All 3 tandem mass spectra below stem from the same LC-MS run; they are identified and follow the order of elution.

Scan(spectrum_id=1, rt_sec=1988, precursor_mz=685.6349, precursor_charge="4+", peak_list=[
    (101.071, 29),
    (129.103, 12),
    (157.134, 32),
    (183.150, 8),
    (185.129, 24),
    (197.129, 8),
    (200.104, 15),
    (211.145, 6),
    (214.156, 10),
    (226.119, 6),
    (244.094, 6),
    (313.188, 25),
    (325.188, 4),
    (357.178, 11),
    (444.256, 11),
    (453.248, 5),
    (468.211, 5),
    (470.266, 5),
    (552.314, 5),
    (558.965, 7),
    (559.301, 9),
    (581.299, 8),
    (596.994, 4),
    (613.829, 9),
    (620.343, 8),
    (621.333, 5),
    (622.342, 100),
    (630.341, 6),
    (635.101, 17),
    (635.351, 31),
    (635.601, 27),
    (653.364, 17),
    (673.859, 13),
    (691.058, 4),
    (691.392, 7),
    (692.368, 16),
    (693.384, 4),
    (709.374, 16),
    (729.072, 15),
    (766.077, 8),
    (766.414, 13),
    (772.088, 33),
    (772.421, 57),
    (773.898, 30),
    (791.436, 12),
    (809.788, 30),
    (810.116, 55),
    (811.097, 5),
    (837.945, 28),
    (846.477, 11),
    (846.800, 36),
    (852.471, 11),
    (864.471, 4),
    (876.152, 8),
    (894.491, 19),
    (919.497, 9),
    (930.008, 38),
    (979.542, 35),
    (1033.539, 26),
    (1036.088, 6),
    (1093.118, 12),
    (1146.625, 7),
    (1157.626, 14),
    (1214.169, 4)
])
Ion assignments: 444.256 y7(2+); 630.341 y11(2+); 673.859 y12(2+); 709.374 y13(2+); 773.898 y14(2+); 837.945 y15(2+); 558.965 y15(3+); 894.491 y16(2+); 930.008 y17(2+); 620.343 y17(3+); 979.542 y18(2+); 653.364 y18(3+); 1036.088 y19(2+); 691.058 y19(3+); 729.072 y20(3+); 1157.626 y21(2+); 772.088 y21(3+); 1214.169 y22(2+); 809.788 y22(3+); 852.471 y23(3+); 876.152 y24(3+); 185.129 b2; 313.188 b3; 621.333 y11-18(2+); 157.134 a2; 200.104 int. AQ; 244.094 int. EN; 357.178 int. IEN; 470.266 int. IENI; 101.071 immonium Q; 559.301 y15(3+)+i; 691.392 y19(3+)+i; 772.421 y21(3+)+i; 810.116 y22(3+)+i
Candidates, best first:
- LAQIENIVAIKEASGSLDQVSELRR (very strong)
Monoisotopic mass: 2738.4927 Da | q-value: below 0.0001 | Order not shown by the fragments: G15-D18, Q19-R25
Likely interfering peptide: GAPLNQVAETLMK, charge 2, m/z 686.38; its peaks: 226.119 b3; 453.248 b5; 692.368 y6; 791.436 y7; 919.497 y8; 1033.539 y9; 1146.625 y10

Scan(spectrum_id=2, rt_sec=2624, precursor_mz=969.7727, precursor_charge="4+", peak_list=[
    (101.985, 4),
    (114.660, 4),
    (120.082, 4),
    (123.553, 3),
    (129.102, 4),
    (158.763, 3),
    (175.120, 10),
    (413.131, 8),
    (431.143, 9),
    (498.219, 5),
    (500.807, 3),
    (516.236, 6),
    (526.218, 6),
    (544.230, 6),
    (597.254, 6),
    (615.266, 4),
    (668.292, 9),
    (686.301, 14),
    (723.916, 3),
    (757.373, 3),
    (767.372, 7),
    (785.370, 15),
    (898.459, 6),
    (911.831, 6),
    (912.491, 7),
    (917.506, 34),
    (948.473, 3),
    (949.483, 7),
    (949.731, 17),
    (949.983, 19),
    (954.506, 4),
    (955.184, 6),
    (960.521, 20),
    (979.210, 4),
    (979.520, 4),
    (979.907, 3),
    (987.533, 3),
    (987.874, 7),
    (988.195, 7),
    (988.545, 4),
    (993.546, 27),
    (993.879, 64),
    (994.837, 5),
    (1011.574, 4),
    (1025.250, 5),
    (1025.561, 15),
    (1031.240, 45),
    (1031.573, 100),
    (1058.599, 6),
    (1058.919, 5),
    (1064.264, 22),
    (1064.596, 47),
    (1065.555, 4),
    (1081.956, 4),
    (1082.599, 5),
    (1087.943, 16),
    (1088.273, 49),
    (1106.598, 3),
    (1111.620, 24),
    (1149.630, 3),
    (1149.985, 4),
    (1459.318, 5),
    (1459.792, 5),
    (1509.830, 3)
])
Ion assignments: 175.120 y1; 500.807 y8(2+); 723.916 y12(2+); 917.506 y25(3+); 960.521 y26(3+); 993.546 y27(3+); 1031.240 y28(3+); 1064.264 y29(3+); 1087.943 y30(3+); 1111.620 y31(3+); 431.143 b4; 544.230 b5; 615.266 b6; 686.301 b7; 785.370 b8; 898.459 b9; 1082.599 y19-17(2+); 413.131 b4-18; 526.218 b5-18; 597.254 b6-18; 668.292 b7-18; 979.520 b10-18; 516.236 a5; 757.373 a8; 120.082 immonium F; 993.879 y27(3+)+i; 1031.573 y28(3+)+i; 1064.596 y29(3+)+i; 1088.273 y30(3+)+i
Candidates, best first:
- EGEDIAAVIVEPVAGNMGVVPPREGFLEGLREITRR (strong)
Monoisotopic mass: 3875.0364 Da | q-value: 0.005 | Order not shown by the fragments: E1-D4, P12-E24, G25-E28, G29-R35

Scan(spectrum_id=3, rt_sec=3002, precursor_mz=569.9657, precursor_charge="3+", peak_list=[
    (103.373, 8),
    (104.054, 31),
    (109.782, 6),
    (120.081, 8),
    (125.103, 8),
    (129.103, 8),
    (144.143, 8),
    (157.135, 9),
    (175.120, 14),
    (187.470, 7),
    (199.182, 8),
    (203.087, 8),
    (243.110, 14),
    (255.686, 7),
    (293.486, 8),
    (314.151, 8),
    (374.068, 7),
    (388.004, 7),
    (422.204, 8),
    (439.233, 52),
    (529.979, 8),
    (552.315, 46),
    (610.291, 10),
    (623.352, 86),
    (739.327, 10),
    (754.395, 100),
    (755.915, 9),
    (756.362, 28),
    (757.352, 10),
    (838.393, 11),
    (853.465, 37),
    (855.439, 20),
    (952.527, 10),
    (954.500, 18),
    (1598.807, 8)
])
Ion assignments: 175.120 y1; 439.233 y3; 552.315 y4; 623.352 y5; 754.395 y6; 853.465 y7; 952.527 y8; 243.110 b3; 314.151 b4; 756.362 b8; 855.439 b9; 954.500 b10; 422.204 y3-17; 610.291 b7-17; 739.327 b8-17; 838.393 b9-17; 203.087 int. MA; 104.054 immonium M
Candidates, best first:
- AGNAALEEVVMALYTR (very strong)
Monoisotopic mass: 1706.8662 Da | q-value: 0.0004 | Order not shown by the fragments: A1-N3, A5-E8, Y14-T15

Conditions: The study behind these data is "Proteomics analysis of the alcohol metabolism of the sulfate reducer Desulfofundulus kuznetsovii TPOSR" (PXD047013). organism=Desulfofundulus sp. TPOSR. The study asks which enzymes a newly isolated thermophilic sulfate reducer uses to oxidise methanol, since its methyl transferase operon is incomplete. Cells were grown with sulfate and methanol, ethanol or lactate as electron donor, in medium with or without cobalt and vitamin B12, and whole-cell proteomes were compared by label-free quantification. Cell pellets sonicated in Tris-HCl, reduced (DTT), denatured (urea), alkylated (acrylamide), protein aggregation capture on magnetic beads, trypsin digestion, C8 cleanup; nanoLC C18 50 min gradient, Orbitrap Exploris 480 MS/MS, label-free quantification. Experimental condition: strain: TPOSR (DSM 110707); genome: GCF_011393055.1; material: cells; treatment: lactate (20 mM) as electron donor; time: mid-exponential phase. Proteins were digested with trypsin. The measurements used Orbitrap Exploris 480 as the mass spectrometer and HCD for fragmentation.